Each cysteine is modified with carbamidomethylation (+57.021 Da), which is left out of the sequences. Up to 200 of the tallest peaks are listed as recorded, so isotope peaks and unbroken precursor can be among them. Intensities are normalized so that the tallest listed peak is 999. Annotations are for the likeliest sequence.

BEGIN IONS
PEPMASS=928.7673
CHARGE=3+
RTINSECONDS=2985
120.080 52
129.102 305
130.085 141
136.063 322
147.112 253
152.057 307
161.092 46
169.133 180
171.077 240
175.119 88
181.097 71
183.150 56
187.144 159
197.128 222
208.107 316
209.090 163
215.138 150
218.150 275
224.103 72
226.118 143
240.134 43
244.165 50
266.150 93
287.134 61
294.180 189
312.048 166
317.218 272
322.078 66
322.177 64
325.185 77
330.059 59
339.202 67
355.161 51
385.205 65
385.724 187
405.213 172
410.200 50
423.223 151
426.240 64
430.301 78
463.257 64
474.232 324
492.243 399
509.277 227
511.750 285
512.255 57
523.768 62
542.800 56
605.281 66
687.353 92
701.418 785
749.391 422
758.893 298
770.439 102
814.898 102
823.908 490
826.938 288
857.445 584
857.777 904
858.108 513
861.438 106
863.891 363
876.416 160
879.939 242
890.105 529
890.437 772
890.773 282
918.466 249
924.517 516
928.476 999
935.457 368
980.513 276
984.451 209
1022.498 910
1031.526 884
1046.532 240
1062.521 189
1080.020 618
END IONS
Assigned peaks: 147.112 y1, 218.150 y2, 317.218 y3, 430.301 y4, 701.418 y7, 1022.498 y10, 511.750 y10 2+, 226.118 b2, 339.202 b3, 129.102 y1-H2O, 130.085 y1-NH3, 770.439 y8-H3PO4, 385.724 y8-H3PO4 2+, 924.517 y10-H3PO4, 826.938 y17-H3PO4 2+, 208.107 b2-H2O, 209.090 b2-NH3, 322.177 b3-NH3, 423.223 b4-NH3, 509.277 b5-H3PO4, 322.078 internal S[Phospho]PG, 385.205 internal PSSI, 512.255 y10 2+ isotope
Sequence: QPLTS[Phospho]PGSVSPSRDSSVPGS[Phospho]PSSIVAK
Probability correct: 0.50
Alternative assignments: QPLTSPGSVS[Phospho]PSRDSSVPGS[Phospho]PSSIVAK, 0.25; QPLTSPGS[Phospho]VSPSRDSSVPGS[Phospho]PSSIVAK, 0.10
The doubt is over which residue is modified.

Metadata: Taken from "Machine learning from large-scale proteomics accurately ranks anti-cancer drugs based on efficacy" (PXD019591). The biological material was derived from Homo sapiens. Conditions of this sample: material: cancer cell line. The protease used was trypsin. Instrument = Q Exactive Plus.